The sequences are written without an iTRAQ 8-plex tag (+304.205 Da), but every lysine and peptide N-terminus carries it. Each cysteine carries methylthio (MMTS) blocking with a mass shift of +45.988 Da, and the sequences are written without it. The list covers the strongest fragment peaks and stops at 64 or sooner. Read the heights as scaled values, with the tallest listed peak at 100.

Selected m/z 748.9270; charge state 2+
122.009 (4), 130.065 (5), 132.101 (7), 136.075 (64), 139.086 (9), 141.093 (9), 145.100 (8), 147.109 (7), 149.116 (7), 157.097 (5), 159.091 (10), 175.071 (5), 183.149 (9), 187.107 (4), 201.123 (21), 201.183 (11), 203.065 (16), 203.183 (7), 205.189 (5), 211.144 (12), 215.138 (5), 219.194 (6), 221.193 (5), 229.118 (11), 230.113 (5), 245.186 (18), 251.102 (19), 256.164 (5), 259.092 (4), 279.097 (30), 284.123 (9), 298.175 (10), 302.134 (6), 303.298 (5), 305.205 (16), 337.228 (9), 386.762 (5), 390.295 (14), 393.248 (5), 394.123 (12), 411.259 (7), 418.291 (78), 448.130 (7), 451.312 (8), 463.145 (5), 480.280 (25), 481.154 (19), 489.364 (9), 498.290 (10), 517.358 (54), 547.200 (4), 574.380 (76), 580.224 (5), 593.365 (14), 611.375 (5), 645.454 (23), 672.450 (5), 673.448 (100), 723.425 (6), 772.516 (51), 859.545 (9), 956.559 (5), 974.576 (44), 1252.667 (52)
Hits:
- LVGVVSDYDLL, confident, 99%
Explained intensity: 73%
Peak assignments:
  132.101 y1
  245.186 y2
  418.291 b1
  517.358 b2
  574.380 b3
  673.448 b4
  772.516 b5
  859.545 b6
  974.576 b7
  1252.667 b9
  956.559 b7-H2O
  390.295 a1
  489.364 a2
  645.454 a4
  157.097 internal VG
  175.071 internal SD-CO
  187.107 internal VS
  201.123 internal DL-CO
  203.065 internal SD
  229.118 internal DL
  251.102 internal DY-CO
  256.164 internal VGV
  279.097 internal DY
  284.123 internal VSD-H2O
  302.134 internal VSD
  394.123 internal DYD
  481.154 internal SDYD
  136.075 immonium Y

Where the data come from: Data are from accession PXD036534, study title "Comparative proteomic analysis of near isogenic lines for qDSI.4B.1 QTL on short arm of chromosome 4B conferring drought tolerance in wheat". The sample under study is from Triticum aestivum. Sample conditions: strain: near-isogenic line pair qDSI.4B.1-8; material: flag leaf; time: 7 days after anthesis; fraction: 8. Protein digestion was performed with trypsin. Recorded on Q Exactive HF.